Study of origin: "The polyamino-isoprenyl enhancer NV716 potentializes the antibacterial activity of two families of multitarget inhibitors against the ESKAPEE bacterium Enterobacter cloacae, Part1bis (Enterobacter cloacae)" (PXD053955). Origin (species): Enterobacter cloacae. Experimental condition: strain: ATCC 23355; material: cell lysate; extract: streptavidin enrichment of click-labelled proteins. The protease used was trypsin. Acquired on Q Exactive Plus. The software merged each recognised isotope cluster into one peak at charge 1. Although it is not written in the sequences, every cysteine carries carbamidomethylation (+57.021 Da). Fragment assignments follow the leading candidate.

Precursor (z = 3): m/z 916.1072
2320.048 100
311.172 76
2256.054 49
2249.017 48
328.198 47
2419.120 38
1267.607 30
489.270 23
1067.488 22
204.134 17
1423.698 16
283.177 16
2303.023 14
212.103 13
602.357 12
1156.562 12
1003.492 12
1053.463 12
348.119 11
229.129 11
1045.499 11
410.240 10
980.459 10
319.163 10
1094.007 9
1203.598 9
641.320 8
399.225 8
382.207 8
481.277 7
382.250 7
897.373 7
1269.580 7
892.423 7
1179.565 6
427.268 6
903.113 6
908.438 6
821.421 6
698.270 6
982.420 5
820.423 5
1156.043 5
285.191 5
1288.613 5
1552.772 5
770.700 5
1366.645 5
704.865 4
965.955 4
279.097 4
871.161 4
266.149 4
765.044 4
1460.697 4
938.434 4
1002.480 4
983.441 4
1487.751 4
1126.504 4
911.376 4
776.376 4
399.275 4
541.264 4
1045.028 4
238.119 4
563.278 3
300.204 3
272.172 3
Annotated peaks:
m/z 204.134: y2
m/z 319.163: y3
m/z 489.270: y5
m/z 602.357: y6
m/z 820.423: y8
m/z 980.459: y9
m/z 1067.488: y10
m/z 1267.607: y12
m/z 1423.698: y14
m/z 776.376: y15^2
m/z 965.955: y19^2
m/z 2249.017: y22
m/z 2320.048: y23
m/z 2419.120: y24
m/z 229.129: b2
m/z 328.198: b3
m/z 427.268: b4
m/z 1003.492: y10-64
m/z 1487.751: y15-64
m/z 2256.054: y23-64
m/z 2303.023: y23-17
m/z 212.103: b2-17
m/z 311.172: b3-17
m/z 410.240: b4-17
m/z 481.277: b5-17
m/z 641.320: b6-17
m/z 300.204: a3
m/z 399.275: a4
m/z 399.225: internal-LGID
What it could be:
1. K(carb)GVVACSAGNHAQGVSLSCAM(ox)LGIDGK - 0.90
Modifications: carbamylation on K1 and oxidation on M21 | Molecular formula: C111H188N36O39S3 | Observed mass: 2745.300 Da | Residues whose order the peaks leave open: K1-G2, C6-A8, G9-A12, G14-V15, S16-L17, A20-M21, G23-I24, G26-K27